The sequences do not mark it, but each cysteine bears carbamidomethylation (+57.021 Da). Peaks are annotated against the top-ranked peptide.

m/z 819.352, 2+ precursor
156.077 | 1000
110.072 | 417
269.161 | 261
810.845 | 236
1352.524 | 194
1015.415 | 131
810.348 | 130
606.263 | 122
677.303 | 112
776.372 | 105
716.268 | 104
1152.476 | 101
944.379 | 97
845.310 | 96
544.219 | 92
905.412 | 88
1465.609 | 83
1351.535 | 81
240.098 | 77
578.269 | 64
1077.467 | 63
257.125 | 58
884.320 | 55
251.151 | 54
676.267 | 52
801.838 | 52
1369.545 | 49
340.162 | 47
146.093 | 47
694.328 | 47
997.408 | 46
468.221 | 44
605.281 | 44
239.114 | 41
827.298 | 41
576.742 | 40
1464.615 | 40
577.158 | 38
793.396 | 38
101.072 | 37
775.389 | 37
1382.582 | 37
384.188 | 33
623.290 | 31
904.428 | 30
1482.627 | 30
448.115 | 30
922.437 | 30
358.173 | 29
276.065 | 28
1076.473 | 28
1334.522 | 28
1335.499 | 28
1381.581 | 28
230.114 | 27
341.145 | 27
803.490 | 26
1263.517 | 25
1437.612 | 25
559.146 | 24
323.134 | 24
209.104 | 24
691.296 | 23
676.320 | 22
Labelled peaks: a1 (101.072); imm H (110.072); y1 (156.077); int(HA) (209.104); int(QT) (230.114); b2-H2O (239.114); b2-NH3 (240.098); y2-H2O (251.151); b2 (257.125); y2 (269.161); int(DC) (276.065); b3-H2O (340.162); b3-NH3 (341.145); b3 (358.173); y3 (384.188); int(GDCD) (448.115); b4-H2O (468.221); y4 (544.219); y10^2+ (576.742); b5-H2O (605.281); b5-NH3 (606.263); b5 (623.290); b12-H2O^2+ (676.267); b6-H2O (676.320); b6-NH3 (677.303); y12^2+ (691.296); b6 (694.328); y6 (716.268); b7-H2O (775.389); b7-NH3 (776.372); b7 (793.396); precursor-H2O^2+ (810.348); precursor-NH3^2+ (810.845); y7-H2O (827.298); y7 (845.310); b8-H2O (904.428); b8-NH3 (905.412); b8 (922.437); y8 (944.379); y9-H2O (997.408); y9 (1015.415); b10-H2O (1076.473); b10-NH3 (1077.467); y10 (1152.476); y11-NH3 (1263.517); b12-H2O (1351.535); b12-NH3 (1352.524); b12 (1369.545); y12 (1381.581); y12 iso1 (1382.582); b13-H2O (1464.615); b13-NH3 (1465.609); b13 (1482.627)
Leading candidate: QQTQHAVEGDCDIH
Confidence in the match: almost certain, 99%
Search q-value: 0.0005
Protein: Alpha-2-HS-glycoprotein (AHSG, P12763)
Specificity: one end was not made by the enzyme
Residues the ladder does not order: G9-D10

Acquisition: Species listed for the study: Homo sapiens and Mycobacterium tuberculosis H37Rv. Sample conditions: material: exhaled breath condensate; extract: total protein, trypsin digest. Enzyme used for proteolysis: trypsin. These spectra were measured on Q Exactive HF-X.